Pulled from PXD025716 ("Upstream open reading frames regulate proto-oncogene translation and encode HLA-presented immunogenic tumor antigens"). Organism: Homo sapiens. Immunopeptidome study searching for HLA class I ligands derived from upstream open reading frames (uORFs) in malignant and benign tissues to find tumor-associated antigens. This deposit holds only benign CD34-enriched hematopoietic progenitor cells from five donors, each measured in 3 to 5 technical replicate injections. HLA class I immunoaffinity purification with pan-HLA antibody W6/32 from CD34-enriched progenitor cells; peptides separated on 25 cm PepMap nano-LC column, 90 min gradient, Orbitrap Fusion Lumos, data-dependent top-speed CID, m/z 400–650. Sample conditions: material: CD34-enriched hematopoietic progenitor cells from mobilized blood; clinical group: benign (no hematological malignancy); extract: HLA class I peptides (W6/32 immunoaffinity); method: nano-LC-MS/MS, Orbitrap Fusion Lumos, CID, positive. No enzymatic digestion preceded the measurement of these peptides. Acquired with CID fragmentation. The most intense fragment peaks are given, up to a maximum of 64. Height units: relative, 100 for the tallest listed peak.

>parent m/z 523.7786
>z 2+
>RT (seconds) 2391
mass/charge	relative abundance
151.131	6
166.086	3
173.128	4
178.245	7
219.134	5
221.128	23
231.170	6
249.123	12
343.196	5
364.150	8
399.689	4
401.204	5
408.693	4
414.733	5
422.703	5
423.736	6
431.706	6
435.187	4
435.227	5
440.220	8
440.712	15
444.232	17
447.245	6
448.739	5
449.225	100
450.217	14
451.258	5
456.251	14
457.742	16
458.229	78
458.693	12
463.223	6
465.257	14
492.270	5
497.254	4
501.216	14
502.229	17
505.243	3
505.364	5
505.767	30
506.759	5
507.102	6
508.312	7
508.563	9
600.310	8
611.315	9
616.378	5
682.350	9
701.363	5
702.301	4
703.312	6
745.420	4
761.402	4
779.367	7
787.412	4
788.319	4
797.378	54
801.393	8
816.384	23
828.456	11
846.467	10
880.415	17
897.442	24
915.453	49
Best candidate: ERSLNTDVL, 99%
PTMs: none
Mass error: +2.2 ppm
Matched intensity: 39%
Cleavages seen: 5 of 8
Source protein: Pre-mRNA-splicing factor ATP-dependent RNA helicase PRP16 (DHX38, Q92620)
Protein's organism: Homo sapiens
Measured neutral mass: 1045.543 Da
Order not fixed by the main ion series: E1-R2, S3-N5
Fragment annotation: 231.170 y2, 399.689 b7-H2O^2, 408.693 b7^2, 447.245 y4, 449.225 b8-H2O^2, 458.229 b8^2, 600.310 b5, 701.363 b6, 761.402 y7, 816.384 b7, 897.442 b8-H2O, 915.453 b8
Probably co-isolated: TFDASRTTF (2+, m/z 523.25): 166.086 y1, 249.123 b2, 364.150 b3, 435.187 b4, 611.315 y5, 682.350 y6, 779.367 b7, 797.378 y7, 880.415 b8